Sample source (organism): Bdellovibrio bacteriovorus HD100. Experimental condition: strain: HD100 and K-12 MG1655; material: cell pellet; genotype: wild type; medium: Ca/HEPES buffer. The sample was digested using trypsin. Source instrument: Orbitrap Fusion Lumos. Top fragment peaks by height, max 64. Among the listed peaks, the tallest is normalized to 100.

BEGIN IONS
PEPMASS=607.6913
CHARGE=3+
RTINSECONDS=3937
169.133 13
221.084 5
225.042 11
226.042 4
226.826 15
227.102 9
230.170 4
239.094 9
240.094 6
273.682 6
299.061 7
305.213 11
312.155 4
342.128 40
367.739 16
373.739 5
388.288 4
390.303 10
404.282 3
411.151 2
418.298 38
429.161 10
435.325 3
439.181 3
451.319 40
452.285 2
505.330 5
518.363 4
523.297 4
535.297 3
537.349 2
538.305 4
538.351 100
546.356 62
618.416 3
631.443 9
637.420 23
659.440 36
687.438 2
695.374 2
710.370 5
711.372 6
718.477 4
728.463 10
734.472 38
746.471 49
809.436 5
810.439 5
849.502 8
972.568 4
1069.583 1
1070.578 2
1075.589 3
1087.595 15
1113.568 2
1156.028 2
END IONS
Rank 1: (tmtpro)-IQISPEDPVSK(tmtpro) - very strong, 99%
Modified residues: a TMTpro tag on the N-terminus and a TMTpro tag on K11
Elemental formula: C69[13C]14H139N15[15N]4O25
Error: -1.1 ppm
Bonds covered: 9 of 10
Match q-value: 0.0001
Observed mass: 1820.052 Da
Residues the ladder does not order: P5-E6
Peak assignments:
y1: 451.319
y2: 538.351
y3: 637.420
y4: 734.472
y4(2+): 367.739
y5: 849.502
y7: 1075.589
y7(2+): 538.305
b1: 418.298
b2: 546.356
b3: 659.440
b4: 746.471
b6: 972.568
b7: 1087.595
b4-H2O: 728.463
b7-H2O: 1069.583
a1: 390.303
a2: 518.363
a3: 631.443
a4: 718.477
internal PE: 227.102
internal DPV: 312.155
internal PED: 342.128
internal SPED: 429.161
internal PEDP: 439.181
cleaved tag: 305.213
b7-H2O M+1: 1070.578